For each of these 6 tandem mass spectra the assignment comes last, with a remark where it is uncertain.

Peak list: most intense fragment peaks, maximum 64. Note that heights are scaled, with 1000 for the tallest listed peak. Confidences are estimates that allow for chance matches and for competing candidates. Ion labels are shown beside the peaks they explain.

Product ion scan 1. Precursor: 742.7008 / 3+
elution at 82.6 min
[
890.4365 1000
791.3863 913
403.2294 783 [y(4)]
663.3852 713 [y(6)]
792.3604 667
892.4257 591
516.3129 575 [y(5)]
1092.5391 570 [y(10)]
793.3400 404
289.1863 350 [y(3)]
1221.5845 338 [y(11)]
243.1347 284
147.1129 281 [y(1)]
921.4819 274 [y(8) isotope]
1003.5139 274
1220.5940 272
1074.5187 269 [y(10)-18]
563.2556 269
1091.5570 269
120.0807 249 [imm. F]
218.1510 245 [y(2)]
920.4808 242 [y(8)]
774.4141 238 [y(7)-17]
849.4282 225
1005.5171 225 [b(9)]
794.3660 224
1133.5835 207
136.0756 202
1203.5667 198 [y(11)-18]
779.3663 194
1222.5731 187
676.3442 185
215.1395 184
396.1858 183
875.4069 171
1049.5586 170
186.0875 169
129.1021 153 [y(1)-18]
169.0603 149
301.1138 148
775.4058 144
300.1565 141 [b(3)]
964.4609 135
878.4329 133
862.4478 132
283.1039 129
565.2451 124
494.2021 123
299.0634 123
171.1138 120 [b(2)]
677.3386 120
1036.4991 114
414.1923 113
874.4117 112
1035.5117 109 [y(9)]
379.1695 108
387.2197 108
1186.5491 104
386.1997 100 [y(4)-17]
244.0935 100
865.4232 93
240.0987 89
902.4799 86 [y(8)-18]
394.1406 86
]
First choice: LGEHNIEVLEGN(deam)EQFINAAK (prob. 0.65) or LGEHN(deam)IEVLEGNEQFINAAK (prob. 0.20)
Observed mass: 2225.081 Da

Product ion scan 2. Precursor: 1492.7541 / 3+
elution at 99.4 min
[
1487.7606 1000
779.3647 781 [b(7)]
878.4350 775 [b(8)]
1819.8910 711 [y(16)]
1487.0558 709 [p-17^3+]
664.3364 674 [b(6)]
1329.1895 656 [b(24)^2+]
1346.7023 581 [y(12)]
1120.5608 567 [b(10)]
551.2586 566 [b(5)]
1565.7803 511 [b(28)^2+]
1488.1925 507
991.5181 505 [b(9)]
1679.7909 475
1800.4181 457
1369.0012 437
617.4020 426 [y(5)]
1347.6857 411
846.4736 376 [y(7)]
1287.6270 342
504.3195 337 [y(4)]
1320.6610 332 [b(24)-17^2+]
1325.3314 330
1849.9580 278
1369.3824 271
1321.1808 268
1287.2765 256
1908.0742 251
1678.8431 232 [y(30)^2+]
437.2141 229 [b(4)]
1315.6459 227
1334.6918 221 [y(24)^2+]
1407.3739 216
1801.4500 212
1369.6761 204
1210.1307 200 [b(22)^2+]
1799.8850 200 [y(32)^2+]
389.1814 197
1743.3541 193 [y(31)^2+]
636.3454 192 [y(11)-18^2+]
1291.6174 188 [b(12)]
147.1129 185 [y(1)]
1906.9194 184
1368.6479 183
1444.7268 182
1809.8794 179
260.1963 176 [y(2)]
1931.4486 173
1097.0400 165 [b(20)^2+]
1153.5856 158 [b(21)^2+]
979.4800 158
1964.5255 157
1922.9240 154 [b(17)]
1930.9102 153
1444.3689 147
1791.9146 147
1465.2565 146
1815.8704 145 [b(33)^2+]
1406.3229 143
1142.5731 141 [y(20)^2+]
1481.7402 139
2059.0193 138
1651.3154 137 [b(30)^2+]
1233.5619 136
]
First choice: LGEHNIDVLEGNEQFINAAKIITHPNFN(deam)GNTLDNDIMLIK (prob. 0.90) or LGEHNIDVLEGNEQFINAAKIITHPN(deam)FNGNTLDNDIMLIK (prob. 0.05)
PTMs: deamidation on N28
Protein match: Trypsin (P00761)
Observed mass: 4475.240 Da

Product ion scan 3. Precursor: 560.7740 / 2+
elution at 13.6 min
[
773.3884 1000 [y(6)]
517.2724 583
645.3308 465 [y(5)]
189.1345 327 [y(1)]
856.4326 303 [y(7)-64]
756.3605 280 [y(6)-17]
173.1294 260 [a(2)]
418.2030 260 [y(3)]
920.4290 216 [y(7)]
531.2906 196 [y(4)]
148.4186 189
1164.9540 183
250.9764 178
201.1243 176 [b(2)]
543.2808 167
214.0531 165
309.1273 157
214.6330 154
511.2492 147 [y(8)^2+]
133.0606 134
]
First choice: VTM(ox)QNLNDR(me) (prob. 0.85)
PTMs: oxidation on M3 and methylation on R9
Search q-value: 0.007
Observed mass: 1119.533 Da

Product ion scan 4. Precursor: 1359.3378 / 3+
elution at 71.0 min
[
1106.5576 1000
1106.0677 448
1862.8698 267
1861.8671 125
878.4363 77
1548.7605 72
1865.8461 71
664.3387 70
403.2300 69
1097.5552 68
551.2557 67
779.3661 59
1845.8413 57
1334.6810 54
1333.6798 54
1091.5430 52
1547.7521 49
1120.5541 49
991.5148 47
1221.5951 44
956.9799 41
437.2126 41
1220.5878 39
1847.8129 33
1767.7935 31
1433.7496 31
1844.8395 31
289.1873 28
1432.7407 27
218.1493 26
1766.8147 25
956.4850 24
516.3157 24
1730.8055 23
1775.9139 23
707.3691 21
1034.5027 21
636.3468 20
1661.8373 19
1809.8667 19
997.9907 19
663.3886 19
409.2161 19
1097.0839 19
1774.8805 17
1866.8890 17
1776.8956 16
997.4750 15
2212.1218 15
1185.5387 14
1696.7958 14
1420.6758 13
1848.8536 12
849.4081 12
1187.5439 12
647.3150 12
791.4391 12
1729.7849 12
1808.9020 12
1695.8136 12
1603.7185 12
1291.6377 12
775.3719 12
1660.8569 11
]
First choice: no reliable match
Observed mass: 4074.992 Da

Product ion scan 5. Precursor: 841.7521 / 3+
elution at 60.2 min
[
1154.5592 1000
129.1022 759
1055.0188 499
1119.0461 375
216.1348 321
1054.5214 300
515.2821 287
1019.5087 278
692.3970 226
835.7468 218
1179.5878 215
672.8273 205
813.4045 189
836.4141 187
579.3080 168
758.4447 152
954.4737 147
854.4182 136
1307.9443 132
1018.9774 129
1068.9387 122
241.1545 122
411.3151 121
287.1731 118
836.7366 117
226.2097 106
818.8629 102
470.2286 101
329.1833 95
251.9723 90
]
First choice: no reliable match
Observed mass: 2522.234 Da

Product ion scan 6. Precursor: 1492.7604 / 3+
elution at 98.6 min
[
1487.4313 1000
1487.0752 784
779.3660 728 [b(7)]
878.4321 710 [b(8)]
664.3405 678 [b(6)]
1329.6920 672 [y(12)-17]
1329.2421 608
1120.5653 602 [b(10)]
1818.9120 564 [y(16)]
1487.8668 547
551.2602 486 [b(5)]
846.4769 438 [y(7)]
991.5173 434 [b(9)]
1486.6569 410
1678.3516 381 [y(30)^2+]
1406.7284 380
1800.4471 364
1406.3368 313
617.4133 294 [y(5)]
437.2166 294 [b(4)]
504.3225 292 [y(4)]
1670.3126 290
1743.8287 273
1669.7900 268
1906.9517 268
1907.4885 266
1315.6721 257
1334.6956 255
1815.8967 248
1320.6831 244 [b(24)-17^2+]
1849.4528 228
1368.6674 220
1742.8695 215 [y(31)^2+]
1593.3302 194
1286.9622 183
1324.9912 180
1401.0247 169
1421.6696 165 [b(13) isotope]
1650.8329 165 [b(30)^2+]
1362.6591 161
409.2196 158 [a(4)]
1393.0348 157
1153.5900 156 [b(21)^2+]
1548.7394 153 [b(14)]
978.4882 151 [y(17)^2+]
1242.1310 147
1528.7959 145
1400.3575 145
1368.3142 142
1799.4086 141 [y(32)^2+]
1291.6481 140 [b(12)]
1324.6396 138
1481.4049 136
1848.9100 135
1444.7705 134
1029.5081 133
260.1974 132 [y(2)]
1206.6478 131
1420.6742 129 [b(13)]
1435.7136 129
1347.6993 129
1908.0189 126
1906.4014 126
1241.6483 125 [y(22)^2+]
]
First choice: LGEHNIDVLEGNEQFINAAKIITHPNFNGNTLDNDIMLIK selected as M+1 (prob. 0.35) or LGEHNIDVLEGNEQFIN(deam)AAKIITHPNFNGNTLDNDIMLIK (prob. 0.30)
Observed mass: 4475.259 Da (M+1 peak)

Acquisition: Taxon: Homo sapiens. The study examines how PGC1-alpha upregulates Mfn2 and mitochondrial fusion to help glioblastoma cells survive temozolomide stress. Proteolysis was carried out with trypsin. Instrument: Orbitrap Exploris 240; fragmentation: HCD.